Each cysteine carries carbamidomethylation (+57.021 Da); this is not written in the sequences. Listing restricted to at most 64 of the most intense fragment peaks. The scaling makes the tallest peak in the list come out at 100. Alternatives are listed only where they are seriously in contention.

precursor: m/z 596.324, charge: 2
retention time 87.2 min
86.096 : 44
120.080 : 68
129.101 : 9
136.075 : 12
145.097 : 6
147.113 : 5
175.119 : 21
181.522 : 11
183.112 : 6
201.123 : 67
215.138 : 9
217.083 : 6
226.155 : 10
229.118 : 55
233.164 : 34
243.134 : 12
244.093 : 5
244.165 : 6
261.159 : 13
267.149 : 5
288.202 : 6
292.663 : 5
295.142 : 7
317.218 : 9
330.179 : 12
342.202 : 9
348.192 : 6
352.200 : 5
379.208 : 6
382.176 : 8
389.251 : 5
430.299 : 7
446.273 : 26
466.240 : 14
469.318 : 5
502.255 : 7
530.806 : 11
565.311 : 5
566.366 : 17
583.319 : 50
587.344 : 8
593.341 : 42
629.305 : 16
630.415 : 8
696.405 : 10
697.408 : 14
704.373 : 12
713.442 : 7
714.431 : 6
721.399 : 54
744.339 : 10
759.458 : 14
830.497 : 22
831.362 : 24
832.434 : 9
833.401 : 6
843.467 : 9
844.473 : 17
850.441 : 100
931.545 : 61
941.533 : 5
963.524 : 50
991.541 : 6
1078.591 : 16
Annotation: 175.119: y1; 288.202: y2; 389.251: y3; 446.273: y4; 593.341: y5; 721.399: y6; 850.441: y7; 963.524: y8; 229.118: b2; 342.202: b3; 704.373: y6-NH3; 352.200: y6-H2O++; 832.434: y7-H2O; 201.123: a2; 215.138: internal-TL; 243.134: internal-LE; 86.096: imm. L/I; 120.080: imm. F
Possible peptides:
1. DLLEQFGTLR, 99%
Mods: none; Share of listed intensity explained: 52%; Bond coverage: 8 of 9; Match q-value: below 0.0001; From protein: Splicing factor U2AF subunit (TGME49_234520, S8ETM1); Location: 342-351; Species: Toxoplasma gondii; Order not shown by the fragments: D1-L2
Looks chimeric with: ISFFLPPVDR (2+, m/z 595.83): 348.192: b3; 583.319: y5; 696.405: y6; 843.467: y7

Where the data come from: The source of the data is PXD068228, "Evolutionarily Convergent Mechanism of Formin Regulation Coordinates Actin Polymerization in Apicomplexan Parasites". Taxonomy: Toxoplasma gondii ME49. Experimental condition: strain: ME49; extract: in-gel tryptic digest. Digestion was done with trypsin. MS used: Orbitrap Eclipse.